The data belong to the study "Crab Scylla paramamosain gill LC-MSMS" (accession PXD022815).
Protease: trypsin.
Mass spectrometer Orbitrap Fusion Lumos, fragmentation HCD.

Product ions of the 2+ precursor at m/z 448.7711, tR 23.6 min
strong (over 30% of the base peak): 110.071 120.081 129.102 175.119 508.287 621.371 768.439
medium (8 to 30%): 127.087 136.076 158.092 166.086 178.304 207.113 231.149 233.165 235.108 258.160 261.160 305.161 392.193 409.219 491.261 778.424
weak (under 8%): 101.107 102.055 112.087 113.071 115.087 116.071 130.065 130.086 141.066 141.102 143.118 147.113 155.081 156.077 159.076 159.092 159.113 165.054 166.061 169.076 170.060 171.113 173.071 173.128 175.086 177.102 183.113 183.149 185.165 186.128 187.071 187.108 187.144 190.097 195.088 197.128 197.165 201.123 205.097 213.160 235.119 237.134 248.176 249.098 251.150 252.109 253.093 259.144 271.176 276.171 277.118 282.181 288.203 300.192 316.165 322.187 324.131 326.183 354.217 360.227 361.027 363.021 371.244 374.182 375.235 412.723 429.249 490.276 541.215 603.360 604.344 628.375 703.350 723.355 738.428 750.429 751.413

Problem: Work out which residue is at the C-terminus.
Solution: Arginine, symbol R.

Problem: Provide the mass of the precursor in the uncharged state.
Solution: 895.528 Da. Working: subtract the proton mass 1.00728 from the m/z, then multiply by 2.

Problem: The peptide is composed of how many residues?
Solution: It has 7 residues.

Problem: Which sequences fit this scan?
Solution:
- KFLVSFR [99%]

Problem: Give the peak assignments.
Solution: a1+ (101.107), R-NH3 immonium (112.087), F immonium (120.081), y1-NH3+ (158.092), internal VS-CO (159.113), y1+ (175.119), internal LV-CO (185.165), internal VS (187.108), internal SF-CO (207.113), internal LV (213.160), internal FL-CO (233.165), internal SF (235.108), a2+ (248.176), b2-H2O+ (258.160), b2-NH3+ (259.144), internal FL (261.160), b2+ (276.171), internal LVS-H2O (282.181), internal LVS (300.192), y2-NH3+ (305.161), y2+ (322.187), internal FLV (360.227), b3-H2O+ (371.244), y3-NH3+ (392.193), y3+ (409.219), y4-H2O+ (490.276), y4-NH3+ (491.261), y4+ (508.287), y5-H2O+ (603.360), y5-NH3+ (604.344), y5+ (621.371), y6-H2O+ (750.429), y6-NH3+ (751.413), y6+ (768.439)

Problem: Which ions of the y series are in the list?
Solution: y1, y2, y3, y4, y5 and y6.